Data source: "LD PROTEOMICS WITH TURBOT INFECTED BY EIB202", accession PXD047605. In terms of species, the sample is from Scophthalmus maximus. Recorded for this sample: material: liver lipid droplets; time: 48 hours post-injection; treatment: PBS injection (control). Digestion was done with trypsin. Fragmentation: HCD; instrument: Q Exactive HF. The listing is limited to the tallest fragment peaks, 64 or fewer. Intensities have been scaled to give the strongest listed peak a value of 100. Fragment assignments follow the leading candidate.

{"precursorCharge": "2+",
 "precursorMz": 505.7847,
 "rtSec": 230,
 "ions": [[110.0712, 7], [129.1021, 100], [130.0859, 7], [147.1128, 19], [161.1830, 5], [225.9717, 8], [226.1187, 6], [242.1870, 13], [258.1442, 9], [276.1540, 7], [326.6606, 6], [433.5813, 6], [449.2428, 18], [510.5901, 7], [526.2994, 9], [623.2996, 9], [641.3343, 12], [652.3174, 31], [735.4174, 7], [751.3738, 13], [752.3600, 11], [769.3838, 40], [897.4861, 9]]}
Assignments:
| m/z | ion |
|---|---|
| 147.1128 | y1 +K |
| 276.1540 | y2 +E |
| 526.2994 | y4 +HI |
| 641.3343 | y5 +D |
| 769.3838 | y6 +Q |
| 897.4861 | y7 +K |
| 449.2428 | y7^2+ |
| 242.1870 | b2 +LK |
| 735.4174 | b6 |
| 129.1021 | y1-18 |
| 130.0859 | y1-17 |
| 258.1442 | y2-18 |
| 751.3738 | y6-18 |
| 752.3600 | y6-17 |
| 110.0712 | immonium H |
Call: LKQDHIEK 99%
Modifications: none
Formula: C44H75N13O14
Error: -0.8 ppm
Bond coverage: 6 of 7
Neutral mass: 1009.555 Da
Order taken from the database: H5-I6